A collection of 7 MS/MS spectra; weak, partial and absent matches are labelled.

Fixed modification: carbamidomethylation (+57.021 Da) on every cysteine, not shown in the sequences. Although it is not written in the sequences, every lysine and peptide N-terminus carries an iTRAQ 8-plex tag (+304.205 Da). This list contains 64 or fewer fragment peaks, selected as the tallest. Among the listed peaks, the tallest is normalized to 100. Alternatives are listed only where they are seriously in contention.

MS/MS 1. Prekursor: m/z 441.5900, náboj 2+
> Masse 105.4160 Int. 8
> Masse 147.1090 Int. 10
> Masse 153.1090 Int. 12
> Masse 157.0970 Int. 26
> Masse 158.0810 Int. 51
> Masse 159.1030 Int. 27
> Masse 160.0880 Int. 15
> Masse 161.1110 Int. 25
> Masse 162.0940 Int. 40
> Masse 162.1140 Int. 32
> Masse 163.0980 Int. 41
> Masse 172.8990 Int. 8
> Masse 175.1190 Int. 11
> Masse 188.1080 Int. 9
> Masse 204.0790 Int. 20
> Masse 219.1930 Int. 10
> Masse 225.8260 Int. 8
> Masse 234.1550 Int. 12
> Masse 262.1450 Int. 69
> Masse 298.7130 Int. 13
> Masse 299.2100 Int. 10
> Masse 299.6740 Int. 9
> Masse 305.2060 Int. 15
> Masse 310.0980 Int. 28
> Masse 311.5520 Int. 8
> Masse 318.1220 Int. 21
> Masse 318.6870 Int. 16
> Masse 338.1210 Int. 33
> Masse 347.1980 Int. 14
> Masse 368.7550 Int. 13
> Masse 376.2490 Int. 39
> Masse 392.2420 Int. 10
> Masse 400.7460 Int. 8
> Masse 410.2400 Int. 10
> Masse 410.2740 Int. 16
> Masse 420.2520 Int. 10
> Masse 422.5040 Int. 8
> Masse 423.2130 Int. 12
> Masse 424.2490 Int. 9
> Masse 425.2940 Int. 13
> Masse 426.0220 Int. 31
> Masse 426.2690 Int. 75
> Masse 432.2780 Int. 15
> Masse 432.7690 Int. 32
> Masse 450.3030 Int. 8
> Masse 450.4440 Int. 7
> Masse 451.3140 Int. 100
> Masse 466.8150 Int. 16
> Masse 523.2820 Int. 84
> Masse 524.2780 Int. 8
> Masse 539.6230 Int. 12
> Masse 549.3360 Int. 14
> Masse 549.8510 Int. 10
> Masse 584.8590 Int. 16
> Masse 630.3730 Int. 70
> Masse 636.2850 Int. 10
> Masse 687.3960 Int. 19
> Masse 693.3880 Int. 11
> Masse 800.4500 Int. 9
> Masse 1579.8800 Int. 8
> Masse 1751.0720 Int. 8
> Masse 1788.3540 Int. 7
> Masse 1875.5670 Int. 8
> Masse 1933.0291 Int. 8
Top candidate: not identified

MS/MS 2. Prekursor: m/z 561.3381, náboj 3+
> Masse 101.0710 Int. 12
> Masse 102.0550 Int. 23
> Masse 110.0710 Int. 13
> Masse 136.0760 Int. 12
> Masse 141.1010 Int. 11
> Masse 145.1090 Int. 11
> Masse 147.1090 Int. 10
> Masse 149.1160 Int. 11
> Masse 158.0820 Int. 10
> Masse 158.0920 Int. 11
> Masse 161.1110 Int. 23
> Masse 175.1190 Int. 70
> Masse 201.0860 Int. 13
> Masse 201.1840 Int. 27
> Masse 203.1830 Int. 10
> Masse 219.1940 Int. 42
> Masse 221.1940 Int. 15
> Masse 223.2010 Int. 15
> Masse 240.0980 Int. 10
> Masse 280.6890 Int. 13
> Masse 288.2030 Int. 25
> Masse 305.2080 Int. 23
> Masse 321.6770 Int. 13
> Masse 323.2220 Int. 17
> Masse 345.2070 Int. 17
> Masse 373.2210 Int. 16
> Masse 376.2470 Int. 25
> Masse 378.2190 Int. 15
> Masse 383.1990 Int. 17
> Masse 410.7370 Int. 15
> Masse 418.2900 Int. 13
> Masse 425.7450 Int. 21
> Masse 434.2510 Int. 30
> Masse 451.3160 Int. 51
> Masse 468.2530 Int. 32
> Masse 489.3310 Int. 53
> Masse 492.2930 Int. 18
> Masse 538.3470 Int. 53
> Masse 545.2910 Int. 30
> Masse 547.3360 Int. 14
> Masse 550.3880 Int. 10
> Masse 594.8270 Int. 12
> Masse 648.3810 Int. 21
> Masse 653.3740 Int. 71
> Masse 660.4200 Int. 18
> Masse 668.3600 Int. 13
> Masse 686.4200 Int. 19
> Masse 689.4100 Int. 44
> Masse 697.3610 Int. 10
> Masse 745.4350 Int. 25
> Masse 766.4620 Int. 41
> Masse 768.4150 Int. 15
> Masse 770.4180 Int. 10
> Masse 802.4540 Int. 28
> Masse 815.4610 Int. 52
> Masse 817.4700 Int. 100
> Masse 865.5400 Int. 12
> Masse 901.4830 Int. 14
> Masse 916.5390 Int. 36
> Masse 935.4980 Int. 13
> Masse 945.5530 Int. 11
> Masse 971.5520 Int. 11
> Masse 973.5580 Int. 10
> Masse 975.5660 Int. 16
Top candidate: ALAEQVLDSK
Match confidence: 99%
Modified residues: only the fixed ones
Error: +3.2 ppm
Bond coverage: 8 of 9
Peak annotations: imm. Q = 101.07, imm. E = 102.06, b1 = 376.25, y1 = 451.32, b2 = 489.33, y2 = 538.35, y3 = 653.37, b4 = 689.41, y4 = 766.46, b5 = 817.47, b6 = 916.54, y6-H2O = 975.57

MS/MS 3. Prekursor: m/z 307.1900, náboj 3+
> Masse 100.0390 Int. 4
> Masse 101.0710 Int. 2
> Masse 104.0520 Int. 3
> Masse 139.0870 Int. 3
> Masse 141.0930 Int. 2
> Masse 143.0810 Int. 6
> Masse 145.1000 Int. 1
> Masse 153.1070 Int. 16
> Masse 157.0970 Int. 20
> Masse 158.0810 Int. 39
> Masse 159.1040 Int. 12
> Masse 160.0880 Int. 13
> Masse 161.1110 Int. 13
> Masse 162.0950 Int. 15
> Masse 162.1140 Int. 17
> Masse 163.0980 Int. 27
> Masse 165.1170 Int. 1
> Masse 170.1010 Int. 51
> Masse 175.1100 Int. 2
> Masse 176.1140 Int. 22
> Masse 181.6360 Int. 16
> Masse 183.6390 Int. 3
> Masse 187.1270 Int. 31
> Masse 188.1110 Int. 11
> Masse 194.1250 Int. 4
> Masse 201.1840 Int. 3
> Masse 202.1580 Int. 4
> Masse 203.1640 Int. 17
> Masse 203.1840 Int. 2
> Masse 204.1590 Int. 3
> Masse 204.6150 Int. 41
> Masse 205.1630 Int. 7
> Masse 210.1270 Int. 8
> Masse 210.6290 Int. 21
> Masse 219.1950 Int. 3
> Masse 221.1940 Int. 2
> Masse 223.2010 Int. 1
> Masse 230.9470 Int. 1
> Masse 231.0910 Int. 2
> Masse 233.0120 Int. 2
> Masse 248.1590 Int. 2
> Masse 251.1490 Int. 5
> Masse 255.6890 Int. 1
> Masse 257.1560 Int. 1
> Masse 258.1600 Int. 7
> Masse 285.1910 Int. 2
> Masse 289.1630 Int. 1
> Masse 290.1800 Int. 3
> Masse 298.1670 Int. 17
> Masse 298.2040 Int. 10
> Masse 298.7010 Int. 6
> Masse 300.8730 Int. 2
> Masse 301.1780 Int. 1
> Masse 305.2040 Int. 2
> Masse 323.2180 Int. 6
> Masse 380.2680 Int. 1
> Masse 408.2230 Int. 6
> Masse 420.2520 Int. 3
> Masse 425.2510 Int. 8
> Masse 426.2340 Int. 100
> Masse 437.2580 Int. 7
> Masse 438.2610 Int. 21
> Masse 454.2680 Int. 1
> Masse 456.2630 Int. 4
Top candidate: none found

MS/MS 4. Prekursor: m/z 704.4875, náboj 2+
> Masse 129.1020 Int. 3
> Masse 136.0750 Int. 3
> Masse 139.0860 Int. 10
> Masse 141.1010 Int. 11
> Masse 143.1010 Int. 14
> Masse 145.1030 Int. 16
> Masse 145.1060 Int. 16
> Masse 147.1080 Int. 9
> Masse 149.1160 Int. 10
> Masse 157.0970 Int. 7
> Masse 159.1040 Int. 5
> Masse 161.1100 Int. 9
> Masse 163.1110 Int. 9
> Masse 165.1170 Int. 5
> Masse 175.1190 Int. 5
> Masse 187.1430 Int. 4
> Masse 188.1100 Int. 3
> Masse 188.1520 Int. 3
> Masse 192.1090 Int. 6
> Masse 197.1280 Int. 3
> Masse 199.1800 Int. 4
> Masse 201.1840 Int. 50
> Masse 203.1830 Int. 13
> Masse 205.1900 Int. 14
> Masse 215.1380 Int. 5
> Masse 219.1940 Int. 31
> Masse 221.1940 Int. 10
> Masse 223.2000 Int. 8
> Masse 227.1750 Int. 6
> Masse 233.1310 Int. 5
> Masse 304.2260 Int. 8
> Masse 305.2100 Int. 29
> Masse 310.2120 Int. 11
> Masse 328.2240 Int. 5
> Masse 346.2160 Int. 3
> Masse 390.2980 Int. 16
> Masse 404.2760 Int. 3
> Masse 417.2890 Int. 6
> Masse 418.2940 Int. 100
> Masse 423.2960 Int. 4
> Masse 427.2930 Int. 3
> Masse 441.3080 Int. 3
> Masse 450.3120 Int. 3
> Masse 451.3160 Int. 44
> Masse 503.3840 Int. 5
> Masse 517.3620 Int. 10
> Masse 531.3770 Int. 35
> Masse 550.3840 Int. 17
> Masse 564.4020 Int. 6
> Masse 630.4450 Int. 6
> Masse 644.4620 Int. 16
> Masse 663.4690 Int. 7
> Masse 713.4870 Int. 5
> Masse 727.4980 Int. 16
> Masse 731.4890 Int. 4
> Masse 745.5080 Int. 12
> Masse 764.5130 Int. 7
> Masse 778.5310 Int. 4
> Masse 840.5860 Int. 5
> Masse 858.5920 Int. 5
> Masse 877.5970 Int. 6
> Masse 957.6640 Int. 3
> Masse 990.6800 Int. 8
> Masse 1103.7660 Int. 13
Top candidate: LILTIVK
Match confidence: 90%
Modified residues: only the fixed ones
Error: -5.8 ppm
Bond coverage: 6 of 6
Peak annotations: internal-LT-CO = 187.14, internal-LT-H2O = 197.13, internal-IL-CO = 199.18, internal-LT = 215.14, internal-IL = 227.18, whole tag = 305.21, internal-ILT-H2O = 310.21, internal-ILT = 328.22, a1 = 390.30, b1 = 418.29, internal-ILTI = 441.31, y1 = 451.32, a2 = 503.38, b2 = 531.38, y2 = 550.38, b3 = 644.46, y3 = 663.47, b4-H2O = 727.50, b4 = 745.51, y4 = 764.51, b5-H2O = 840.59, b5 = 858.59, y5 = 877.60, b6 = 957.66, y6 = 990.68

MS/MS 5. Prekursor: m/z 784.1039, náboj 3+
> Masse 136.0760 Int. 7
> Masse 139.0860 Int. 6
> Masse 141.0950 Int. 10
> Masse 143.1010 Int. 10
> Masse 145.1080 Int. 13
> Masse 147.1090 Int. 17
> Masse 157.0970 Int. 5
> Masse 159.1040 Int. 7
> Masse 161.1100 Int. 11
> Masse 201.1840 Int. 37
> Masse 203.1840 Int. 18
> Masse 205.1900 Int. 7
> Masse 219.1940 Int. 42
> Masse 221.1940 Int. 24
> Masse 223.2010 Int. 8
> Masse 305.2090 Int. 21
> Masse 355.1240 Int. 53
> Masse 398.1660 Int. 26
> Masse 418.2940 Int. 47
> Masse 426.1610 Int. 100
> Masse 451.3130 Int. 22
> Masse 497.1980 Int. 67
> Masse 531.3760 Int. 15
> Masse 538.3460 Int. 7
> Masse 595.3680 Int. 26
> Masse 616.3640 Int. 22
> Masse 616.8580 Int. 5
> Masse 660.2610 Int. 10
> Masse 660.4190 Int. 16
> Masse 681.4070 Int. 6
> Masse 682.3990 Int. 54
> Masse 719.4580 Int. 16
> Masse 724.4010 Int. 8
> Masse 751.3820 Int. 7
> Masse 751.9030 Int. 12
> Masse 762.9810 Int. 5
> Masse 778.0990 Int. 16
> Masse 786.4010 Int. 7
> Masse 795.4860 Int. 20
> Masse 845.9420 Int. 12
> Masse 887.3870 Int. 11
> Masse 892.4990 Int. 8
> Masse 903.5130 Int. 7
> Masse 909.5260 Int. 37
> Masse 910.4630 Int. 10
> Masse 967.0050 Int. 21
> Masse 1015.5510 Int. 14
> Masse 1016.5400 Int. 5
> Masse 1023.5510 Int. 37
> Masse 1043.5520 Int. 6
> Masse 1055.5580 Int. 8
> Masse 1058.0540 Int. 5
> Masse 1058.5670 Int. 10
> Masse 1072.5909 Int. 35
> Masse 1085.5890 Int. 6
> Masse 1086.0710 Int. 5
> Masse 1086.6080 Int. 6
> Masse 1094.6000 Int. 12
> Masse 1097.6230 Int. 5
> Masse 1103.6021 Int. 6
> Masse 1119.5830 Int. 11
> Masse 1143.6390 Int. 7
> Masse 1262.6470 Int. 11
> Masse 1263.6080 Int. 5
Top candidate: LLEQHFADLSQGQQK
Match confidence: 55%
Peak annotations: whole tag = 305.21, b1 = 418.29, y1 = 451.31, b2 = 531.38, b3 = 660.42, prec-H2O^3 = 778.10, y12^2 = 845.94, y5 = 892.50, y13^2 = 910.46, y14^2 = 967.01, b6-NH3 = 1055.56, b6 = 1072.59, b7 = 1143.64

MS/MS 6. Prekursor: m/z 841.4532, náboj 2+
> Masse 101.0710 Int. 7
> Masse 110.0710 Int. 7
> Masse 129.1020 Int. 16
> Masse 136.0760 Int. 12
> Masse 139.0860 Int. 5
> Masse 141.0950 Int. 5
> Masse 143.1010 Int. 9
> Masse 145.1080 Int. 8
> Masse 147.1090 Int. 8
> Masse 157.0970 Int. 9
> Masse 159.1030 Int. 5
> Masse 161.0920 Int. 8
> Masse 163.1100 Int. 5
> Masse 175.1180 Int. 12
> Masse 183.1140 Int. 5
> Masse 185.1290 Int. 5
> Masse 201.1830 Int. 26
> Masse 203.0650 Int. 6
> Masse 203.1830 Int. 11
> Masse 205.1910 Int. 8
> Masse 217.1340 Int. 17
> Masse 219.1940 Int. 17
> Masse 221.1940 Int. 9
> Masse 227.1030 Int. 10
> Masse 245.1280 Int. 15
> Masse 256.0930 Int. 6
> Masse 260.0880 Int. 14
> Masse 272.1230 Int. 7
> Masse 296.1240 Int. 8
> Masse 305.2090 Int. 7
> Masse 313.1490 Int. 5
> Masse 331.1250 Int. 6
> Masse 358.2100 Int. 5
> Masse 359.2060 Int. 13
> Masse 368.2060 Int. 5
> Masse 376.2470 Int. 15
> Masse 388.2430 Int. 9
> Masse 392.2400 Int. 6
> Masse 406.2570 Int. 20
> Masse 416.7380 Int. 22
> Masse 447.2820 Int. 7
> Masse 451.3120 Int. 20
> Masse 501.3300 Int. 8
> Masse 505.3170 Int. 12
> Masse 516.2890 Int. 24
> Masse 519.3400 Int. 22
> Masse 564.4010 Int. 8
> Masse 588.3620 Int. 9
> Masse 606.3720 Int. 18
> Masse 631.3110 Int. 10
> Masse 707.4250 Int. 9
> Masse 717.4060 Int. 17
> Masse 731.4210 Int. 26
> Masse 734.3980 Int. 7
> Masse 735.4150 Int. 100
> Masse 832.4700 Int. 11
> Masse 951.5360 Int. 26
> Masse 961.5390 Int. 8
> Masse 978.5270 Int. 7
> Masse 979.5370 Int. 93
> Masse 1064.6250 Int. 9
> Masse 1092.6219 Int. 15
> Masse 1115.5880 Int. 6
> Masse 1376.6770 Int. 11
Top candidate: TLSEPFIASDGVAA
Match confidence: 95%
Modified residues: only the fixed ones
Error: +2.5 ppm
Bond coverage: 8 of 13
Peak annotations: y2 = 161.09, internal-SDG = 260.09, internal-DGV = 272.12, whole tag = 305.21, internal-ASDG = 331.13, internal-PFI = 358.21, b1 = 406.26, b2-H2O = 501.33, b2 = 519.34, b3-H2O = 588.36, b3 = 606.37, a4 = 707.43, b4-H2O = 717.41, b4 = 735.42, b5 = 832.47, a6 = 951.54, b6-H2O = 961.54, b6 = 979.54, a7 = 1064.63, b7 = 1092.62

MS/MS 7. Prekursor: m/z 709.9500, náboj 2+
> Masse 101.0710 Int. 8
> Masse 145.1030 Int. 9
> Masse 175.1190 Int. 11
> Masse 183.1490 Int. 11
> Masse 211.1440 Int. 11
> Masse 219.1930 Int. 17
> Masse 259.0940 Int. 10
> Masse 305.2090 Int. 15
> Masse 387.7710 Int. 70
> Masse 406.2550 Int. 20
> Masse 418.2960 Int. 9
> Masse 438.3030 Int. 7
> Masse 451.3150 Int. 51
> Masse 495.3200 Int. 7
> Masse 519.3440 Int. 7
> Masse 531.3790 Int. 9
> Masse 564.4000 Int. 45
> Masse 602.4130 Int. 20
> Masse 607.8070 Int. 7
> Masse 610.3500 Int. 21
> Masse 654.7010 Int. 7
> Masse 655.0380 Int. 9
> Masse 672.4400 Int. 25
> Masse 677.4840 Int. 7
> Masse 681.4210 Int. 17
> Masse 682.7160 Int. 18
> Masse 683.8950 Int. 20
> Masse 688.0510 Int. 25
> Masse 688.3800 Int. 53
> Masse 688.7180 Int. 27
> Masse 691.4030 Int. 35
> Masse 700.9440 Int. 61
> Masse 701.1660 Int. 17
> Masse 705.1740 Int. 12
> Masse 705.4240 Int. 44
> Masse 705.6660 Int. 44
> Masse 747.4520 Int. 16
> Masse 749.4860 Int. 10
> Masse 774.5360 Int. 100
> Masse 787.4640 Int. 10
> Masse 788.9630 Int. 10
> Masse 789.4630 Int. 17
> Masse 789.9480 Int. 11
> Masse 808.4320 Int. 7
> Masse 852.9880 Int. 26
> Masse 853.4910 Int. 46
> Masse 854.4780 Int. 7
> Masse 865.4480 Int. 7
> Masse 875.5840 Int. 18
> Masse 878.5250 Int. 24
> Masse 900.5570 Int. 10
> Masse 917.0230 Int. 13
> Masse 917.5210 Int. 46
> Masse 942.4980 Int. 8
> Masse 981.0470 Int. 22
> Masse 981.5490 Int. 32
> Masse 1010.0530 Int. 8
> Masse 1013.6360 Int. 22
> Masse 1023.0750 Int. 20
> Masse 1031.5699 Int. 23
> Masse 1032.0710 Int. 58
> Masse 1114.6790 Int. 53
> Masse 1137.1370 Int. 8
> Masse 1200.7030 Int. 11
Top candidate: TLLDTLLVAR
Match confidence: 70%
Peak annotations: y1 = 175.12, b1 = 406.26, b2 = 519.34, y6 = 672.44, prec-H2O^2 = 700.94, b4 = 747.45, y7 = 787.46, y8 = 900.56, y9 = 1013.64

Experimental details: Sample: Phaeodactylum tricornutum. Digested with trypsin. Data acquired on LTQ Orbitrap Velos.